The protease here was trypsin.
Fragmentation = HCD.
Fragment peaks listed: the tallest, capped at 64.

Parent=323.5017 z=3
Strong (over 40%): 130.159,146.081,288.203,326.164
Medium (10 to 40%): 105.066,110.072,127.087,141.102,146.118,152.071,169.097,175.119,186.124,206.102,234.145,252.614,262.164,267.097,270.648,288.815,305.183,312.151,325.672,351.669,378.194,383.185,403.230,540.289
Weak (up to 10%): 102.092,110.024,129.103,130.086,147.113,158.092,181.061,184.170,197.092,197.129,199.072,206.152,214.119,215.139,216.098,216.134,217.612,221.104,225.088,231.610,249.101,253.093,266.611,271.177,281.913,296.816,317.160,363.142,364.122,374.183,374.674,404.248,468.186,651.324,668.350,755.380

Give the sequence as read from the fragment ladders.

The neutral mass is 967.483 Da for the 3+ precursor at m/z 323.5017.

y ladder, read from the C-terminal end, beginning with water plus a proton (19.018):
y1 175.119: +156.101 = R
y2 288.203: +113.084 = L/I
y3 403.230: +115.027 = D
y4 540.289: +137.059 = H
y5 668.350: +128.061 = Q
y6 755.380: +87.030 = S
Gap from the last y ion to MH+: 213.11 = a mass that would fit G + R, or N + V

Partial sequence: <gap 213.11>SQHDLR. Leu and Ile weigh the same, so both are written L.

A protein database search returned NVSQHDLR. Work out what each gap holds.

The gap of 213.11 is NV, calculated 213.111.
Whole peptide: calculated 967.484 Da, measured 967.483.

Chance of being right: 99%
Peak labels:
288.20 y2
326.16 y5-NH3++
540.29 y4
270.65 y4++
403.23 y3
186.12 a2
378.19 y6++
110.07 imm H
175.12 y1
325.67 y5-H2O++
216.10 internal SQ
253.09 internal HD
651.32 y5-NH3
468.19 internal SQHD
158.09 y1-NH3
755.38 y6
197.09 b2-NH3
271.18 y2-NH3
214.12 b2
668.35 y5